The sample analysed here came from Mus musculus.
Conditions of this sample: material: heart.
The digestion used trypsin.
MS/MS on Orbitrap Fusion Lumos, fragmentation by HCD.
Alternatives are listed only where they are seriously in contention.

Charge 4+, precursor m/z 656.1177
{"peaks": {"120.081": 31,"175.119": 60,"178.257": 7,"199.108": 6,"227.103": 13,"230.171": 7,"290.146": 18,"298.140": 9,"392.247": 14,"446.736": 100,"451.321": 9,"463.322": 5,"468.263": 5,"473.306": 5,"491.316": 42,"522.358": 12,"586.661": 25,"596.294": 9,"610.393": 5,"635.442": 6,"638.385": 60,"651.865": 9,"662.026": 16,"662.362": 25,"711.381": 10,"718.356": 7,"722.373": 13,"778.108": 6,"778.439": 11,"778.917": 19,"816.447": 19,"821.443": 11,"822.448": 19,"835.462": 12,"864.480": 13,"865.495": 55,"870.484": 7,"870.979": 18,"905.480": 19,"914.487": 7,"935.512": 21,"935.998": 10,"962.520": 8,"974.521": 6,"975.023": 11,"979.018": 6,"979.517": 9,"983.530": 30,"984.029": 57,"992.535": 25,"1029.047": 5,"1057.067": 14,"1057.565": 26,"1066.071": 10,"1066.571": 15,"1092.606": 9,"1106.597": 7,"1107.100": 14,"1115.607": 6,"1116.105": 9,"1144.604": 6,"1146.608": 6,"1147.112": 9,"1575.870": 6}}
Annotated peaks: 175.119 -> y(1)+, 290.146 -> y(2)+, 446.736 -> y(7)++, 596.294 -> y(10)++, 586.661 -> y(15)+++, 992.535 -> y(17)++, 662.026 -> y(17)+++, 1066.071 -> y(18)++, 1115.607 -> y(19)++, 392.247 -> b(1)+, 491.316 -> b(2)+, 638.385 -> b(3)+, 864.480 -> b(5)+, 935.512 -> b(6)+, 865.495 -> b(13)++, 778.108 -> b(18)+++, 816.447 -> b(19)+++, 722.373 -> y(12)-NH3++, 778.917 -> y(13)-NH3++, 835.462 -> y(14)-NH3++, 870.484 -> y(15)-H2O++, 870.979 -> y(15)-NH3++, 983.530 -> y(17)-H2O++, 984.029 -> y(17)-NH3++, 1057.067 -> y(18)-H2O++, 1057.565 -> y(18)-NH3++, 1106.597 -> y(19)-H2O++, 1107.100 -> y(19)-NH3++, 473.306 -> b(2)-H2O+, 463.322 -> a(2)+, 610.393 -> a(3)+, 651.865 -> precursor-NH3++++, 199.108 -> int. PE-CO, 227.103 -> int. PE, 298.140 -> int. PEA, 120.081 -> Imm-F, 662.362 -> y(17)+++ 13C, 778.439 -> b(18)+++ 13C, 1066.571 -> y(18)++ 13C, 1116.105 -> y(19)++ 13C
Top hit: [TMTpro]-SVFPEAIIIRPSDIFGREDR, probability 0.90
Mods: a TMTpro tag on the N-terminus
Elemental formula: C112[13C]7H190N30[15N]2O34
Calculated monoisotopic mass: 2620.4298 Da
Matched intensity: 81%
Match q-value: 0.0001
Precursor neutral mass: 2620.442 Da
Order not shown by the fragments: P4-E5, I7-R10, P11-D13, I14-E18